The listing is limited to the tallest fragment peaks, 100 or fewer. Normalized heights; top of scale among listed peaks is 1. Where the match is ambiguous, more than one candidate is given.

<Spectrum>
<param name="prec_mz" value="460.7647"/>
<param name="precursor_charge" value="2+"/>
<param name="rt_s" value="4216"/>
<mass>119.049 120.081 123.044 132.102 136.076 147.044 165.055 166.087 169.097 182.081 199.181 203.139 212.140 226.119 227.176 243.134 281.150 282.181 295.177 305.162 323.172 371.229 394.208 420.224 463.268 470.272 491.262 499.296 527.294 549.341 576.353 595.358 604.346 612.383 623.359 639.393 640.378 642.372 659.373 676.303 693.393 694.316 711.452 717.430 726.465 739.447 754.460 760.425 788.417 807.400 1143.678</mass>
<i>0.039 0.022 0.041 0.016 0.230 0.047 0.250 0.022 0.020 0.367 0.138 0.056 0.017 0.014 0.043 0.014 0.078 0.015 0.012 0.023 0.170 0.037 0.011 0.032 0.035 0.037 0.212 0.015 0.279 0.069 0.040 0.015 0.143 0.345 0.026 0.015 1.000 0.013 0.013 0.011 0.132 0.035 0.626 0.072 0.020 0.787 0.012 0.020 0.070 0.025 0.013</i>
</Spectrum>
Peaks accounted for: y1+ +Y at 182.081, y2+ +V at 281.150, b4+ at 470.272, b5+ +G at 527.294, b6+ +L at 640.378, b7+ +V at 739.447, a5+ at 499.296, a6+ at 612.383, a7+ at 711.452, internal LE at 243.134, imm(Y) at 136.076
Match: RALEGLVY (90%); or RAAEVLVY (10%)
More than one sequence is compatible with the scan.
Modifications: none; Share of listed intensity explained: 65%; Backbone bonds with an ion: 4 of 7; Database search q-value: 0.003; Source protein: Telomere length regulation protein TEL2 homolog (TELO2, Q9Y4R8); Position in protein: 536-543; Species: Homo sapiens; Measured neutral mass: 919.515 Da; Residues whose order the peaks leave open: R1-E4

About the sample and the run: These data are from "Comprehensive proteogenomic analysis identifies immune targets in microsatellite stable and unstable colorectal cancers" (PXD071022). Species: Homo sapiens. Sample conditions: material: primary tumor tissue (colon); clinical group: colorectal adenocarcinoma; extract: HLA class I peptides (W6/32 immunoprecipitation). Prep note: protease digestion skipped. Data acquired on Orbitrap Ascend.